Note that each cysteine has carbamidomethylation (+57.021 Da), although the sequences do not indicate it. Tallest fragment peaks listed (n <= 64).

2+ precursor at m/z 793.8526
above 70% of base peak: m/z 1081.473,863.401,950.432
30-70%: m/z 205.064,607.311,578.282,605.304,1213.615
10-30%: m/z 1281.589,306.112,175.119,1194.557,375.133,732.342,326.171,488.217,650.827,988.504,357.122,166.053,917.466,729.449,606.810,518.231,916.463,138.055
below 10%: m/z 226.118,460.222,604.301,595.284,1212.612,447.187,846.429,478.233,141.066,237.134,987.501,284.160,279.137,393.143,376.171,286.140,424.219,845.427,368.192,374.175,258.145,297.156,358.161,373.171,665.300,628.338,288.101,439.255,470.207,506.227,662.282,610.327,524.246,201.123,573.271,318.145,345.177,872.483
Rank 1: M(+15.99)GTSLMSPTFNNDR
Estimated confidence: toss-up, 50%
Lower-ranked matches: M(+15.99)GTSIMSPTFNNDR, toss-up, 50%
The sequence fits with Ile and with Leu.
Ion assignments (best match): y(1) 175.119, y(4) 518.231, y(5) 665.300, y(7) 863.401, y(8) 950.432, y(9) 1081.473, y(10) 1194.557, y(11) 1281.589, b(2) 205.064, b(3) 306.112, b(4) 393.143, b(5) 506.227, b(2)-CH4SO 141.066, b(3)-H2O 288.101, b(4)-H2O 375.133, b(5)-H2O 488.217, b(6)-CH4SO 573.271, a(5) 478.233, int. SL 201.123, int. SPT 286.140, int. PTFN 460.222

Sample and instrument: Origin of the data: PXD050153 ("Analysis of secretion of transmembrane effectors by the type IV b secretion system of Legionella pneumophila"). The sample originates from Legionella pneumophila. The protease here was trypsin. These are HCD spectra acquired on Q Exactive.